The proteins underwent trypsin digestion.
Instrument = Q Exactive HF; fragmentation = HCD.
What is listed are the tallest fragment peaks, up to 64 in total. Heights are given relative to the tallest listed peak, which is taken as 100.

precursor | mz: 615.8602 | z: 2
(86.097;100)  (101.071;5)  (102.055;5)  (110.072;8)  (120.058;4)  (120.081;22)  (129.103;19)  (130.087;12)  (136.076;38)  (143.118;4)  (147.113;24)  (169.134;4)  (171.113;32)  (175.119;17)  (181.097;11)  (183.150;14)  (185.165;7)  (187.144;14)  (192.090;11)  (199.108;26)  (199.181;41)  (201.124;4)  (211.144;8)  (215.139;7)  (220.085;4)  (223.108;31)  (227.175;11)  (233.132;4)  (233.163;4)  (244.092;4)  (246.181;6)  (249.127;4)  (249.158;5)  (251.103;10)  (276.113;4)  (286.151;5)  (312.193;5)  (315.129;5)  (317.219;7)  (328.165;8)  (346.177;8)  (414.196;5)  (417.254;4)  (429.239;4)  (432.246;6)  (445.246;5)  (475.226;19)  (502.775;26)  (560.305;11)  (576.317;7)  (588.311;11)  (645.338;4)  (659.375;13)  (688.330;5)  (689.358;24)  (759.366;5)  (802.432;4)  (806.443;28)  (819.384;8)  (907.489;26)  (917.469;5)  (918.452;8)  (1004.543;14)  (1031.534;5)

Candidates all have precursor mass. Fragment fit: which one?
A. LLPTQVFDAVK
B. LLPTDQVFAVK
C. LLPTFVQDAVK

Choice C (LLPTFVQDAVK). Tally of matched b and y ions: 9 for A, 8 for B and 11 for C.

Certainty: near certain
Peak annotations: 147.11 (y(1) +K), 246.18 (y(2) +V), 317.22 (y(3) +A), 432.25 (y(4) +D), 560.31 (y(5) +Q), 659.38 (y(6) +V), 806.44 (y(7) +F), 907.49 (y(8) +T), 1004.54 (y(9) +P), 502.78 (y(9)++), 227.18 (b(2) +LL), 129.10 (y(1)-H2O), 130.09 (y(1)-NH3), 445.25 (y(8)-H2O++), 199.18 (a(2)), 143.12 (int. AV-CO), 171.11 (int. AV), 181.10 (int. PT-H2O), 183.15 (int. LP-CO), 199.11 (int. PT), 211.14 (int. LP), 244.09 (int. QD), 312.19 (int. LPT), 315.13 (int. QDA), 328.17 (int. PTF-H2O), 346.18 (int. PTF), 414.20 (int. VQDA), 688.33 (int. PTFVQD), 86.10 (imm L/I), 101.07 (imm Q), 120.08 (imm F)